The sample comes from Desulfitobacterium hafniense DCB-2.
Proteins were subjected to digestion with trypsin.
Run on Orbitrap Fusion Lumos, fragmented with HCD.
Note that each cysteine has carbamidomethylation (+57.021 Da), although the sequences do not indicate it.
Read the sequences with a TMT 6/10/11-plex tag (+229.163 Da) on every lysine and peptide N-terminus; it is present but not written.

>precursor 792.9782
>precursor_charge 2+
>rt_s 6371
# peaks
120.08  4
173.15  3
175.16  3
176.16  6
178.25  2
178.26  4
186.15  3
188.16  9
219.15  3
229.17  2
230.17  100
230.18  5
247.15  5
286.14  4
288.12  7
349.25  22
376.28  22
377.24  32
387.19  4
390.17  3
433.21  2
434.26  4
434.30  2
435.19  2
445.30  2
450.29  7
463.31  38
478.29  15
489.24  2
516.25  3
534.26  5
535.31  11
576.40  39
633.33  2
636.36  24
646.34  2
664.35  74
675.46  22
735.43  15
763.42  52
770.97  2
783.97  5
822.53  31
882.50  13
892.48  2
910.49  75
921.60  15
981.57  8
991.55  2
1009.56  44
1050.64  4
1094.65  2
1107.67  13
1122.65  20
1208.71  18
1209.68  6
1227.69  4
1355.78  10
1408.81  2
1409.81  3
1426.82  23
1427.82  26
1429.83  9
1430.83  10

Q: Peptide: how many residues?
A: It contains 10 residues.

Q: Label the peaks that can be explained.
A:
120.08  immonium F
219.15  int VF-CO
230.17  whole tag
247.15  int VF
286.14  int GEV
288.12  int TGE
349.25  a1
376.28  y1
377.24  b1
387.19  int TGEV
433.21  int GEVF
445.30  y2-H2O
450.29  a2
463.31  y2
478.29  b2
535.31  b3
576.40  y3
636.36  a4
646.34  b4-H2O
664.35  b4
675.46  y4
735.43  a5
763.42  b5
783.97  parent-H2O++
822.53  y5
882.50  a6
892.48  b6-H2O
910.49  b6
921.60  y6
981.57  a7
991.55  b7-H2O
1009.56  b7
1050.64  y7
1094.65  a8
1107.67  y8
1122.65  b8
1208.71  y9
1209.68  b9

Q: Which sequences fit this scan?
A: FTGEVFVLSK
Est. probability: 0.99
Also possible: n/a

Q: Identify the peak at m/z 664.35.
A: The peak at m/z 664.35 is the ion b4, which here means the first 4 residues (FTGE), charge 1+.

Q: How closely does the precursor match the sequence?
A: m/z (calc) = 792.9737; error = +5.7 ppm.

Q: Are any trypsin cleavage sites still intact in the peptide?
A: Zero.

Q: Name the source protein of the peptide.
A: Elongation factor Tu (tuf, B8G1W4), residues 311 to 320.